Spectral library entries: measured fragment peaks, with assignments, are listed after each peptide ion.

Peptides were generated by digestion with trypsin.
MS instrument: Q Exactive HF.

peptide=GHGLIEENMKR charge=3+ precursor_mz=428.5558
- 120.081 (537)
- 122.071 (205)
- 127.050 (50)
- 127.087 (93)
- 129.066 (82)
- 129.102 (999)
- 130.065 (299)
- 130.086 (150)
- 136.076 (480)
- 141.066 (81)
- 141.102 (102)
- 143.118 (111)
- 145.097 (73)
- 147.113 (112)
- 150.065 (84)
- 153.065 (66)
- 155.081 (146)
- 156.077 (136)
- 157.109 (60) (y1-H2O)
- 158.092 (133) (y1-NH3)
- 159.076 (97)
- 159.092 (128)
- 167.093 (181) (a2)
- 169.134 (93)
- 170.060 (236)
- 171.113 (93)
- 172.070 (72)
- 172.107 (52)
- 173.129 (114)
- 175.119 (720) (y1)
- 176.106 (118)
- 178.061 (137)
- 186.123 (61)
- 195.088 (309) (b2)
- 196.145 (102)
- 197.105 (48)
- 197.128 (153)
- 199.107 (65)
- 199.993 (47)
- 200.138 (77)
- 201.123 (83)
- 207.113 (59)
- 208.953 (65)
- 212.101 (54)
- 213.087 (66)
- 214.154 (91)
- 215.138 (62)
- 218.150 (128)
- 218.609 (70)
- 225.101 (79)
- 226.119 (76)
- 226.155 (58)
- 230.113 (58)
- 231.123 (72)
- 232.140 (73)
- 240.134 (97)
- 244.092 (56)
- 244.164 (92)
- 252.108 (206) (b3)
- 260.142 (59)
- 272.171 (84)
- 286.184 (56) (y2-NH3)
- 297.159 (53)
- 299.059 (52)
- 303.213 (95) (y2)
- 308.174 (51)
- 330.153 (59)
- 337.198 (88) (a4)
- 359.027 (291)
- 361.200 (120)
- 363.149 (66)
- 364.154 (239)
- 365.193 (146) (b4)
- 410.142 (48)
- 434.253 (100) (y3)
- 436.124 (69)
- 454.137 (134)
- 478.278 (63) (b5)
- 517.312 (65)
- 548.297 (159) (y4)
- 562.258 (54)
- 614.358 (204)
- 677.336 (136) (y5)
- 767.395 (51)
- 770.160 (49)
- 789.374 (57)
- 806.379 (180) (y6)
Probability correct: 0.99

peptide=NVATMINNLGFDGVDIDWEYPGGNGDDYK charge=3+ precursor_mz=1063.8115
- 120.081 (130) (F immonium)
- 127.038 (54)
- 127.086 (56)
- 129.102 (148) (y1-H2O)
- 130.065 (212)
- 132.081 (106)
- 136.076 (180) (Y immonium)
- 147.113 (140) (y1)
- 148.138 (44)
- 157.097 (53) (internal-GV)
- 159.077 (87)
- 159.091 (616) (W immonium)
- 170.060 (78)
- 171.148 (51)
- 186.123 (296) (a2)
- 197.130 (46)
- 201.123 (135) (internal-DI-CO)
- 211.143 (47)
- 212.102 (77) (internal-PGG)
- 214.118 (288) (b2)
- 215.139 (55)
- 228.134 (92) (internal-IN)
- 229.117 (57) (internal-DI)
- 233.126 (52)
- 243.133 (47)
- 257.329 (49)
- 272.124 (71) (internal-DGV)
- 274.118 (113) (internal-DW-CO)
- 285.156 (139) (b3)
- 288.118 (178)
- 299.103 (107)
- 300.286 (50)
- 302.114 (129) (internal-DW)
- 302.794 (116)
- 310.176 (223) (y2)
- 316.129 (129) (internal-WE)
- 320.122 (66) (internal-GFD)
- 326.143 (68)
- 342.174 (87) (internal-INN)
- 344.146 (77) (internal-DID)
- 368.193 (140) (b4-H2O)
- 383.171 (56)
- 386.204 (148) (b4)
- 387.149 (51) (internal-DGVD)
- 425.203 (58) (y3)
- 431.158 (66) (internal-DWE)
- 435.160 (87)
- 498.192 (177) (internal-PGGNGD)
- 499.231 (147) (b5-H2O)
- 534.225 (63) (y10-H2O^2+)
- 540.233 (55) (y4)
- 595.216 (52)
- 597.256 (93) (y5)
- 613.213 (294)
- 630.333 (61) (b6)
- 687.825 (49)
- 753.379 (55)
- 759.256 (69)
- 768.316 (72) (y7)
- 775.377 (53)
- 776.283 (100)
- 794.295 (53)
- 825.333 (225) (y8)
- 858.414 (58) (b8)
- 888.386 (57)
- 904.385 (86) (y9-H2O)
- 905.369 (106) (y9-NH3)
- 922.386 (999) (y9)
- 924.406 (114)
- 958.568 (174)
- 959.570 (247)
- 971.490 (56) (b9)
- 1085.440 (186) (y10)
- 1122.640 (67)
- 1214.490 (79) (y11)
- 1223.672 (81)
- 1352.703 (55)
- 2808.560 (55)
Probability correct: 0.99

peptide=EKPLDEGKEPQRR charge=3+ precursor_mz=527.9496
- 120.081 (141)
- 127.087 (21)
- 129.066 (20)
- 129.102 (999)
- 130.086 (40)
- 136.063 (20)
- 136.076 (68)
- 139.087 (26)
- 145.097 (48)
- 147.113 (45)
- 156.077 (41)
- 166.062 (26)
- 169.096 (21) (b3-H2O^2+)
- 171.112 (20)
- 171.720 (16)
- 173.092 (44)
- 175.119 (255) (y1)
- 177.103 (65)
- 183.149 (144)
- 186.124 (49)
- 195.113 (30)
- 204.134 (29)
- 211.144 (39)
- 217.290 (36)
- 222.124 (110)
- 225.099 (26)
- 226.118 (40)
- 226.156 (26)
- 235.119 (23)
- 240.134 (201) (b2-H2O)
- 255.145 (30)
- 301.108 (19)
- 315.167 (32) (internal-EGK)
- 326.170 (53) (internal-PLD)
- 359.205 (20)
- 382.222 (28) (internal-PQR)
- 435.747 (56) (y7^2+)
- 455.216 (25) (internal-PLDE)
- 461.250 (25)
- 491.262 (26) (y8-H2O^2+)
- 500.268 (131) (y8^2+)
- 501.279 (47)
- 539.305 (100) (y4-NH3)
- 556.332 (68) (y4)
- 557.783 (75) (y9^2+)
- 568.318 (17)
- 614.323 (57) (y10^2+)
- 654.334 (26) (y11-NH3^2+)
- 654.840 (40) (y11-NH3^2+ iso1)
- 662.852 (237) (y11^2+)
- 751.358 (34) (b7-H2O)
- 853.460 (35) (y7-NH3)
- 918.443 (31)
- 1097.527 (26) (y9-NH3)
- 1525.254 (19)
Probability correct: 0.99